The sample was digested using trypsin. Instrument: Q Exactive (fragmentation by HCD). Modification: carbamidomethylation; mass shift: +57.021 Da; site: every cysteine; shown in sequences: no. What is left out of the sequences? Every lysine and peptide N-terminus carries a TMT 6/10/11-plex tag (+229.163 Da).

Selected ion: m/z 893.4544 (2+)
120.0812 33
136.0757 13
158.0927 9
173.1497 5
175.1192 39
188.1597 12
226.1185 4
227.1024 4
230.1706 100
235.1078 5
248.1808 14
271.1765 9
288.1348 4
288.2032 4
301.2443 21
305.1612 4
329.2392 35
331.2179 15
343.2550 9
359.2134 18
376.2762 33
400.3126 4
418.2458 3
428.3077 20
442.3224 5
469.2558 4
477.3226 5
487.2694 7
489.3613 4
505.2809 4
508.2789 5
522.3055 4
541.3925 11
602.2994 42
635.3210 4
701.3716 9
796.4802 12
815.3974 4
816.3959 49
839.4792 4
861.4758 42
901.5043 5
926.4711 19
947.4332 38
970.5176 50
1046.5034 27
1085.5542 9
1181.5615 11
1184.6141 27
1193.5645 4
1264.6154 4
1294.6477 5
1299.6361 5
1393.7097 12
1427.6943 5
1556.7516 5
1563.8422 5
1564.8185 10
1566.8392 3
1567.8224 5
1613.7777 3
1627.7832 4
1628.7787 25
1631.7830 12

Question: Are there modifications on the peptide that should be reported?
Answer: No, there is none to report.

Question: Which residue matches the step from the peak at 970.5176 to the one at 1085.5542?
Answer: Delta = 115.0366; match: aspartate (D) (residue mass 115.0269).

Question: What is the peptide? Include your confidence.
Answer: EQDVDMVFASFIR
How sure: very strong

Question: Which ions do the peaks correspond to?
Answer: 230.1706 -> intact tag, 970.5176 -> y8, 816.3959 -> b5, 602.2994 -> b3, 175.1192 -> y1, 947.4332 -> b6, 120.0812 -> F immonium, 1184.6141 -> y10, 1046.5034 -> b7, 359.2134 -> b1, 331.2179 -> a1, 158.0927 -> y1-NH3, 271.1765 -> y2-NH3, 1085.5542 -> y9, 701.3716 -> b4, 487.2694 -> b2, 1427.6943 -> y12, 1299.6361 -> y11, 235.1078 -> internal SF, 469.2558 -> b2-H2O, 1193.5645 -> b8, 522.3055 -> y4, 288.2032 -> y2, 1264.6154 -> b9, 839.4792 -> y7, 505.2809 -> y4-NH3, 418.2458 -> y3-NH3